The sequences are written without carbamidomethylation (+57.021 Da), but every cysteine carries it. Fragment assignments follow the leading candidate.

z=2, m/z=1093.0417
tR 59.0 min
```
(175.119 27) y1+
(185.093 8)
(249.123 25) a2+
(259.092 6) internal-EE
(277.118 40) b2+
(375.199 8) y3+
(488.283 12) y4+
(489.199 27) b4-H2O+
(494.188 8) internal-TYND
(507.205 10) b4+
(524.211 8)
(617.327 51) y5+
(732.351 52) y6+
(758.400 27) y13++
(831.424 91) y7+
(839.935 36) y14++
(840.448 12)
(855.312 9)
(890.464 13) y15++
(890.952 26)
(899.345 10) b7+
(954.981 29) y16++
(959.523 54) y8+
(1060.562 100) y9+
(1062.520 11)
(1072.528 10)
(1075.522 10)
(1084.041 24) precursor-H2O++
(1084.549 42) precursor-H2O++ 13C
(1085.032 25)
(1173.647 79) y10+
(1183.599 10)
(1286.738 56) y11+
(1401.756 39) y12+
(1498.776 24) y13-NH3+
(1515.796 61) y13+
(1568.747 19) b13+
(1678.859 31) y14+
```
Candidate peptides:
1. FEETYNDLLTKVDELAER 99%
Modified residues: none
Calculated monoisotopic mass: 2184.0586 Da
Error: +4.7 ppm
Explained intensity: 89%
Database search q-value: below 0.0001
Observed mass: 2184.069 Da

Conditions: Proteolysis: trypsin. The measurements used Q Exactive HF as the mass spectrometer and HCD for fragmentation.